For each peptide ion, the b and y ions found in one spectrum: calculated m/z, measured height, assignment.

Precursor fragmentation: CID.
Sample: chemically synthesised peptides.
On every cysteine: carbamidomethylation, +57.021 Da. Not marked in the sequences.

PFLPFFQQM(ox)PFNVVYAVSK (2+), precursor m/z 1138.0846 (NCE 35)
358.213 20 b3
404.250 30 y4
567.314 100 y5
602.334 30 b5
666.382 50 y6
749.402 90 b6
763.887 20 y13²⁺
765.451 40 y7
837.421 20 y14²⁺
877.461 70 b7
879.493 50 y8
959.482 999 y16²⁺
1005.519 90 b8
1016.024 180 y17²⁺
1026.562 10 y9
1089.558 20 y18²⁺
1123.615 400 y10
1152.555 90 b9
1270.650 160 y11
1396.676 30 b11
1398.709 140 y12
1510.719 30 b12
1526.767 100 y13
1609.787 80 b13
1673.836 80 y14
1708.856 70 b14
1820.904 20 y15
1871.919 40 b15
1917.957 90 y16
1942.956 20 b16

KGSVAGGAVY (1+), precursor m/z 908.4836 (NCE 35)
372.224 30 b4
443.261 70 b5
500.283 60 b6
537.267 10 y6
557.304 70 b7
628.341 340 b8
727.410 999 b9
780.389 30 y9

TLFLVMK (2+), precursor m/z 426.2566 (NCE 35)
215.139 310 b2
278.153 20 y2
362.207 30 b3
377.222 20 y3
490.306 50 y4
637.374 999 y5
705.400 10 b6
750.458 10 y6